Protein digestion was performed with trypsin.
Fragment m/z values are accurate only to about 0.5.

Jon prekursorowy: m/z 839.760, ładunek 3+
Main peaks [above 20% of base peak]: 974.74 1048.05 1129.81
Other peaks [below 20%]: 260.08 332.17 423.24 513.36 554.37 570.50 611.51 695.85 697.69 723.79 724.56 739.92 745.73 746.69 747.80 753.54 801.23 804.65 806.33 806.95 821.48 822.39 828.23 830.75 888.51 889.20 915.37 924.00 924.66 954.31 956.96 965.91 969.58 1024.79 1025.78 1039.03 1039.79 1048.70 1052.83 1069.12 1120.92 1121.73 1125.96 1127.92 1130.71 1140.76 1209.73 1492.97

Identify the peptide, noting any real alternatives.
#1 VC(+57.02)YFTANGITHIDYK(+8.01)DTELLK(+8.01)	near certain, 99%

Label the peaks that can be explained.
{"y19^2": 1129.81, "y17^2": 974.74, "y18^2": 1048.05, "y16^2": 924.00, "y20^3": 806.95, "y15^2": 888.51, "y20^2": 1209.73, "y18-H2O^2": 1039.03, "y8": 1025.78, "b2": 260.08, "y11^2": 695.85}

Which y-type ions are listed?
y8, y11, y15, y16, y17, y18, y19 and y20.